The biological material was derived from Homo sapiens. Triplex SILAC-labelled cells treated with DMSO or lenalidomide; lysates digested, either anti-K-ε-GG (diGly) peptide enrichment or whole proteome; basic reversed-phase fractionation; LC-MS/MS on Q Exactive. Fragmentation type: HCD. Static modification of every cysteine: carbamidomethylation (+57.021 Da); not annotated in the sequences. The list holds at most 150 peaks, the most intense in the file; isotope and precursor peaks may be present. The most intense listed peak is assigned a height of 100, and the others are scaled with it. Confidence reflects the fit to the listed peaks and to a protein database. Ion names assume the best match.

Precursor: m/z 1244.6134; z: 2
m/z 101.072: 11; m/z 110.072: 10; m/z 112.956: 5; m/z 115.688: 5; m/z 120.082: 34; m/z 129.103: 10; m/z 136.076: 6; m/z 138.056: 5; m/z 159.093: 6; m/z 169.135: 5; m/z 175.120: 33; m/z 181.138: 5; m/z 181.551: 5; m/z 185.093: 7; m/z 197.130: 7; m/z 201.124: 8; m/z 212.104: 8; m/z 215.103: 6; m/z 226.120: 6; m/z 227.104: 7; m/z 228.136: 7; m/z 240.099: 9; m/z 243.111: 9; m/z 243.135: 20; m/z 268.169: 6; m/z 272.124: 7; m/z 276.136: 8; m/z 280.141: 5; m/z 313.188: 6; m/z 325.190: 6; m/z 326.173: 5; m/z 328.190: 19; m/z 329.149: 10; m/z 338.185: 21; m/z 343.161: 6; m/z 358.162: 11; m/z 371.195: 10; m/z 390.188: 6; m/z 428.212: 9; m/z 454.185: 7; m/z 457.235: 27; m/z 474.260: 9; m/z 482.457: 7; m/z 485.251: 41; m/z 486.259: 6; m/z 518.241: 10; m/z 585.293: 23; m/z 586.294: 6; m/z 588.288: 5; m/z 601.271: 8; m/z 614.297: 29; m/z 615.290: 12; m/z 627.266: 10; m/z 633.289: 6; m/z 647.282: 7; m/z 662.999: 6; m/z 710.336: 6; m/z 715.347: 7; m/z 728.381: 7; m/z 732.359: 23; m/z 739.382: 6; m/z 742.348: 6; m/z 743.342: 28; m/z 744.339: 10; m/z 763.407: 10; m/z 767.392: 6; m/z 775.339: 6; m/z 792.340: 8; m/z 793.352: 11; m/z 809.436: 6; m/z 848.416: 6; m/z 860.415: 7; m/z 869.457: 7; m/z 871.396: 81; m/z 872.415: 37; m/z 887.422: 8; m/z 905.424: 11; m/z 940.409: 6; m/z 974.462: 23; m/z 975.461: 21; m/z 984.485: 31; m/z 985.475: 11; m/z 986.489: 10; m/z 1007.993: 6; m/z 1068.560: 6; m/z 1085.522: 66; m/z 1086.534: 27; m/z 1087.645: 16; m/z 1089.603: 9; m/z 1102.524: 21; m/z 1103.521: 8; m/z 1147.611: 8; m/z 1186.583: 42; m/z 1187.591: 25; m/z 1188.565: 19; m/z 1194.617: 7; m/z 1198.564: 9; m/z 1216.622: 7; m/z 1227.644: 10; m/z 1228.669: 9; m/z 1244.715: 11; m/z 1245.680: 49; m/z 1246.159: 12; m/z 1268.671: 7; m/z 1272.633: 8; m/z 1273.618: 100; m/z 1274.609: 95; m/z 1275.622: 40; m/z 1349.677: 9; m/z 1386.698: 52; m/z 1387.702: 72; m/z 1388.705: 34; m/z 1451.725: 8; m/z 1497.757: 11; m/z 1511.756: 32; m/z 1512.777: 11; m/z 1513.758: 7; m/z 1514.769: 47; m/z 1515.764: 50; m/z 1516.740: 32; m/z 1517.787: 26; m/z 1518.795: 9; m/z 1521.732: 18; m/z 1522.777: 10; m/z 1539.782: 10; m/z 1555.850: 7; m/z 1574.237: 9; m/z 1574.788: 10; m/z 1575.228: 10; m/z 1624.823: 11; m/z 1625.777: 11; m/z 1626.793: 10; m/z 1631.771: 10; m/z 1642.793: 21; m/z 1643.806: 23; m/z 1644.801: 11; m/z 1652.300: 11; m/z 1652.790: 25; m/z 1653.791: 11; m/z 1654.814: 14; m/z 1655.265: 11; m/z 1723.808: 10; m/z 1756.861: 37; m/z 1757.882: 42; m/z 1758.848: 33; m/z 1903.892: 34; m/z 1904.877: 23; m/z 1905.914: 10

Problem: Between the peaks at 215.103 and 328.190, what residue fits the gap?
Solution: The observed gap, 113.087, agrees with the residue mass of leucine or isoleucine (L/I), 113.084.

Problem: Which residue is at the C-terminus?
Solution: The residue is arginine (R).

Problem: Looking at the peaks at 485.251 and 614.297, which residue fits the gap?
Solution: The residue mass of glutamate (E) is 129.043, which matches the gap of 129.046.

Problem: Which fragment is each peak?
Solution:
101.072,immonium Q
120.082,immonium F
136.076,immonium Y
175.120,y1
201.124,LS internal
215.103,b2
243.111,NQ internal
243.135,LE internal
276.136,QF internal
328.190,b3
338.185,y2
358.162,DLE internal
371.195,LEQ internal
457.235,b4
485.251,y3
486.259,y3 isotope
518.241,QFNQ internal
585.293,b5
586.294,b5 isotope
614.297,y4
732.359,b6
743.342,y5
744.339,y5 isotope
871.396,y6
974.462,b8
975.461,b8 isotope
984.485,y7
1007.993,y16-NH3²⁺
1085.522,y8
1086.534,y8 isotope
1102.524,b9
1103.521,b9 isotope
1186.583,y9
1187.591,y9 isotope
1198.564,b10-NH3
1273.618,y10
1386.698,y11
1387.702,y11 isotope
1388.705,y11 2nd isotope
1514.769,y12
1515.764,y12 isotope
1624.823,y13-H2O
1625.777,y13-NH3
1626.793,y13-NH3 isotope
1642.793,y13
1643.806,y13 isotope
1644.801,y13 2nd isotope
1756.861,y14

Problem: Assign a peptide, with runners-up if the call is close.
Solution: VDLEQFNQQLSTTIQEEFYR (confident, 99%)

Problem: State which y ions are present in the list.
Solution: y1, y2, y3, y4, y5, y6, y7, y8, y9, y10, y11, y12, y13 and y14.

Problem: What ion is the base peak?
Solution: mz=1273.618; ion=y10; description=the last 10 residues (STTIQEEFYR), charge 1+